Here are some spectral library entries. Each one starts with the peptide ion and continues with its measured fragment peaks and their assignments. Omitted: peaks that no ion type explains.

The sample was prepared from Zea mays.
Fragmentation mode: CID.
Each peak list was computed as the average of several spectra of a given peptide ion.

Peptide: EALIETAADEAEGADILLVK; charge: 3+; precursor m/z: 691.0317
828.507[100.0] [y_8]
957.547[50.0] [y_9]
700.450[29.5] [y_6]
1028.583[25.8] [y_10]
771.485[24.4] [y_7]
710.361[18.9] [b_7-H2O]
472.341[17.0] [y_4]
728.371[16.8] [b_7]
799.407[16.7] [b_8]
314.165[15.9] [b_3]
639.324[15.9] [b_6-H2O]
657.335[15.4] [b_6]
585.425[15.4] [y_5]
1043.475[14.2] [b_10]
556.289[13.9] [b_5]
427.248[13.1] [b_4]
359.258[10.8] [y_3]
939.537[10.4] [y_9-H2O]
409.237[10.0] [b_4-H2O]
781.403[9.4] [b_8-H2O]
Posterior probability: 99%

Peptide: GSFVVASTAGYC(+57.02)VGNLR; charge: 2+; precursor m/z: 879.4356
938.437[100.0] [y_8]
391.191[59.9] [b_4]
1009.474[55.1] [y_9]
1197.551[54.4] [y_11]
1268.588[43.6] [y_12]
490.258[37.5] [b_5]
1110.519[37.5] [y_10]
561.297[29.8] [b_6]
718.356[29.7] [y_6]
292.124[28.8] [b_3]
881.417[28.5] [y_7]
363.196[21.4] [a_4]
274.113[21.0] [b_3-H2O]
459.259[20.8] [y_4]
462.264[18.4] [a_5]
1367.655[17.9] [y_13]
802.399[16.2] [b_9-H2O]
543.283[16.1] [b_6-H2O]
648.326[15.4] [b_7]
533.298[14.9] [a_6]
731.361[13.8] [b_8-H2O]
630.315[11.5] [b_7-H2O]
877.424[10.1] [b_10]
558.327[10.1] [y_5]
820.409[10.0] [b_9]
Posterior probability: 99%

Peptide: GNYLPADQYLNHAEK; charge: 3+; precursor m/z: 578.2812
643.302[100.0] [y_11++]
598.286[17.1] [y_5]
1117.511[15.0] [y_9]
335.130[14.2] [b_3]
634.789[13.9] [y_11-NH3++]
699.842[13.1] [y_12++]
594.778[12.3] [y_10++]
711.368[11.9] [y_6]
874.430[11.4] [y_7]
781.374[10.4] [y_13++]
448.213[8.4] [b_4]
595.289[7.6] [y_10++ isotope]
484.240[7.0] [y_4]
307.136[6.3] [a_3]
1285.599[5.7] [y_11]
Posterior probability: 99%

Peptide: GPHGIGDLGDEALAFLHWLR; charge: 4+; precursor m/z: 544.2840
634.284[100.0] [b_7]
611.333[69.1] [y_4]
942.519[59.7] [y_7]
724.415[57.8] [y_5]
871.483[57.6] [y_6]
474.272[37.3] [y_3]
471.762[30.8] [y_7++]
563.819[27.0] [y_9++]
714.362[25.9] [y_12++]
747.365[24.0] [b_8]
628.338[23.0] [y_10++]
528.302[23.0] [y_8++]
804.388[21.3] [b_9]
1055.599[21.1] [y_8]
619.336[20.0] [y_10-H2O++]
519.260[19.6] [b_6]
919.419[18.8] [b_10]
462.240[17.2] [b_5]
719.367[17.2] [a_8]
616.276[16.4] [b_7-H2O]
577.263[14.1] [int PHGIGD]
349.157[13.1] [b_4]
1119.492[11.1] [b_12]
925.497[9.1] [y_7-NH3]
1126.639[8.6] [y_9]
Posterior probability: 99%